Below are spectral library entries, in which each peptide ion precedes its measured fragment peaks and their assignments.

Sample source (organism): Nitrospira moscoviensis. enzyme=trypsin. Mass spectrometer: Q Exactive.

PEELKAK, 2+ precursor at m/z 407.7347
69.070	15
70.066	1000 "Imm-P"
72.081	118
72.222	19
72.226	24
84.044	34 "Imm-E-H2O"
84.081	365 "Imm-K-NH3"
86.097	439 "Imm-L/I"
100.076	14
101.071	30
101.107	24 "Imm-K"
102.055	22 "Imm-E"
110.071	38
112.087	25
129.102	613 "y1-H2O"
130.086	107 "y1-NH3"
147.112	146 "y1"
155.117	19
158.091	17
159.076	12
174.123	15
175.118	45
183.112	14
199.107	164 "a2"
199.180	66
200.138	28 "y2-H2O"
218.149	115 "y2"
227.101	105 "b2"
227.174	26
232.140	15
240.133	16
242.185	52 "internal LK"
246.180	15
259.090	40 "internal EE"
276.153	12
285.154	25
319.158	12
322.190	17
324.132	20
328.233	19 "y3-H2O"
333.612	19
341.153	13
346.243	44 "y3"
348.617	25
354.164	16 "internal EEL-H2O"
356.144	70 "b3"
372.175	16 "internal EEL"
375.222	12
398.731	11 "parent-H2O²⁺"
399.228	15
424.252	16
442.262	22 "internal ELKA"
459.325	31 "y4"
469.227	17 "b4"
531.306	19
548.264	12
553.298	28
570.363	12 "y5-H2O"
571.304	22
588.370	54 "y5"
589.365	15
642.343	15
699.400	13 "y6-H2O"
717.411	63 "y6"
Assignment confidence: very strong, 99%

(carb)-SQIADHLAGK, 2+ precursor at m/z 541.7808
84.045	107 "Imm-Q-NH3"
84.081	215 "Imm-K-NH3"
86.097	541 "Imm-L/I"
87.056	83
87.079	50
101.071	326 "Imm-Q"
105.066	195
110.071	523 "Imm-H"
112.087	78
113.034	68
115.050	107
115.087	49
129.065	71
129.102	304 "y1-H2O"
130.065	132
130.086	98 "y1-NH3"
131.044	62 "b1"
136.075	1000
141.065	221
145.051	80
147.112	121 "y1"
158.091	72
175.118	416
181.060	97
186.087	259
198.086	211
199.070	50
201.097	61
204.133	149 "y2"
207.112	115
216.097	304
235.107	51
239.113	78
241.092	405 "b2-H2O"
251.101	58
251.150	50
259.102	91 "b2"
273.119	53
275.170	150 "y3"
275.206	51
321.156	58
324.129	150 "internal ADH"
372.186	67 "b3"
376.159	47
388.255	99 "y4"
409.220	55
437.213	158 "internal IADH"
468.252	83 "y9-NH3²⁺"
471.305	74
487.286	85
508.246	92
525.314	114 "y5"
532.301	57
550.297	71
591.289	60
616.312	72
621.332	48
640.339	84 "y6"
648.307	152
703.352	135
704.346	57
711.375	261 "y7"
735.339	259
824.452	129 "y8"
Assignment confidence: strong, 90%